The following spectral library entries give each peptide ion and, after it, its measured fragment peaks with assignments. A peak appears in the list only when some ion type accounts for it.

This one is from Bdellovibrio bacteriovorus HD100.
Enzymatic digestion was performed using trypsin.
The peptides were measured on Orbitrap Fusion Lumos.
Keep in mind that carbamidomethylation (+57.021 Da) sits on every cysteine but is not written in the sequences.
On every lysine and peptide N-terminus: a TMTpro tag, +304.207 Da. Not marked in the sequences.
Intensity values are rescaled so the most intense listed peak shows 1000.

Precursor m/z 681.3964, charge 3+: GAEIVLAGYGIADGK
[136.075,217][Y immonium] [221.092,46][internal-GY] [242.149,91][internal-LAG] [278.113,64][internal-GYG] [305.213,98][tag ion] [362.237,37][b1] [451.319,284][y1] [508.342,641][y2]
[562.313,319][b3] [623.367,554][y3] [647.404,34][a4] [675.398,903][b4] [694.404,725][y4] [774.466,1000][b5] [807.488,81][y5] [864.510,143][y6]
[887.550,225][b6] [958.590,148][b7] [1015.606,213][b8] [1235.691,45][b10]
Posterior probability: 99%

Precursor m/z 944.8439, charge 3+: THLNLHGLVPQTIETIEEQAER
[226.118,46][internal-PQ] [308.172,62][internal-LHG] [327.167,63][internal-PQT] [385.728,199][b4++] [442.269,59][b5++] [510.799,183][b6++] [539.309,1000][b7++] [543.323,90][b2]
[595.852,627][b8++] [645.383,293][b9++] [656.406,53][b3] [761.345,48][y6] [770.449,142][b4] [855.536,52][a5] [883.532,178][b5] [1104.519,129][y9]
[1289.760,71][b9] [1318.660,79][y11] [1543.760,660][y13]
Posterior probability: 99%

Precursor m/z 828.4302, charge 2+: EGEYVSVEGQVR
[257.161,136][y2-NH3] [305.215,136][tag ion] [434.255,489][b1] [459.266,1000][y4] [491.281,98][b2] [620.318,272][b3] [774.403,294][y7] [783.382,412][b4]
[819.427,273][prec-H2O++] [873.471,165][y8] [882.450,448][b5] [951.464,231][b6-H2O] [969.484,241][b6] [1036.539,419][y9] [1050.540,188][b7-H2O] [1068.554,103][b7]
[1165.592,135][y10] [1197.591,225][b8] [1222.604,863][y11]
Posterior probability: 99%

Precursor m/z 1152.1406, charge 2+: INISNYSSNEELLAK
[305.215,296][tag ion] [390.304,307][a1] [418.298,932][b1] [451.319,1000][y1] [452.177,97][internal-SNYS] [522.357,942][y2] [532.342,674][b2] [617.430,356][a3]
[635.442,679][y3] [645.424,709][b3] [732.459,222][b4] [748.523,304][y4] [846.498,343][b5] [877.563,174][y5] [981.566,174][a6] [1006.616,103][y6]
[1009.560,477][b6] [1096.594,212][b7] [1120.647,114][y7] [1143.129,181][prec-H2O++] [1143.634,495][prec-NH3++] [1207.682,199][y8] [1294.719,270][y9] [1297.671,86][b9]
[1426.708,158][b10] [1457.789,195][y10] [1538.743,120][b11-NH3] [1555.752,347][b11] [1571.828,209][y11] [1658.860,172][y12] [1668.837,280][b12] [1771.947,165][y13]
[1781.918,327][b13] [1852.981,138][b14] [1885.984,106][y14]
Posterior probability: 99%